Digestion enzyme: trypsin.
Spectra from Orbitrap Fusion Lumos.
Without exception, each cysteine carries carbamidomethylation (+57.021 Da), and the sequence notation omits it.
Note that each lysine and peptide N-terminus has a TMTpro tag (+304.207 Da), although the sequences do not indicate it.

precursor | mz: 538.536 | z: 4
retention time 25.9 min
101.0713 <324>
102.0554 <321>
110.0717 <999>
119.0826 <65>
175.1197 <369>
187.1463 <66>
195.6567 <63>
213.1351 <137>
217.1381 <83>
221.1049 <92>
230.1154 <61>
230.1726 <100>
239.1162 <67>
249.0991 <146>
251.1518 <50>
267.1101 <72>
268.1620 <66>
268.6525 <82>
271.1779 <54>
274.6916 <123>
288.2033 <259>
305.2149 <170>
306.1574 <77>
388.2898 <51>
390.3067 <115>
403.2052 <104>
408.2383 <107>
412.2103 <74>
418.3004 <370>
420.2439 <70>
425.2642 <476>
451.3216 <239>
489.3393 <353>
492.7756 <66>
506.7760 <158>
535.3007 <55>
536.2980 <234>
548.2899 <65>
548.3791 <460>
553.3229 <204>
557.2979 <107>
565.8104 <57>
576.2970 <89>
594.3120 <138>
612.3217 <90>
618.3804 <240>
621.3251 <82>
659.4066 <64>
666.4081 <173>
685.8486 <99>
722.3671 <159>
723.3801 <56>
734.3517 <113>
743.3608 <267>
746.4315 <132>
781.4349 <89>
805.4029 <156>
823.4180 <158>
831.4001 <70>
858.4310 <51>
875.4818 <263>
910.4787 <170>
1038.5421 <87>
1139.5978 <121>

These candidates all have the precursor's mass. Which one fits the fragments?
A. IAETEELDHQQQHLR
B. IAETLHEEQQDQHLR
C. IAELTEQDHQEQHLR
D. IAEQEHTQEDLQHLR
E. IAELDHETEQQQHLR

Choose D, IAEQEHTQEDLQHLR. The number of matched b and y ions is 8 for A, 8 for B, 8 for C, 20 for D and 8 for E.

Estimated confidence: confident
Assignments: immonium Q at 101.0713 | immonium E at 102.0554 | immonium H at 110.0717 | y1 at 175.1197 | y3^2 at 213.1351 | int HT-H2O at 221.1049 | int TQ at 230.1154 | int HT at 239.1162 | int EH-H2O at 249.0991 | int HL at 251.1518 | int EH at 267.1101 | y4-NH3^2 at 268.6525 | y2-NH3 at 271.1779 | y2 at 288.2033 | cleaved tag at 305.2149 | a1 at 390.3067 | y3-NH3 at 408.2383 | b1 at 418.3004 | y3 at 425.2642 | b2 at 489.3393 | b6^2 at 506.7760 | y4-NH3 at 536.2980 | b7-H2O^2 at 548.2899 | y4 at 553.3229 | b7^2 at 557.2979 | b8-H2O^2 at 612.3217 | b3 at 618.3804 | b8^2 at 621.3251 | y5 at 666.4081 | b9^2 at 685.8486 | b10-H2O^2 at 734.3517 | b10^2 at 743.3608 | b4 at 746.4315 | y6 at 781.4349 | b5 at 875.4818 | y7 at 910.4787 | y8 at 1038.5421 | y9 at 1139.5978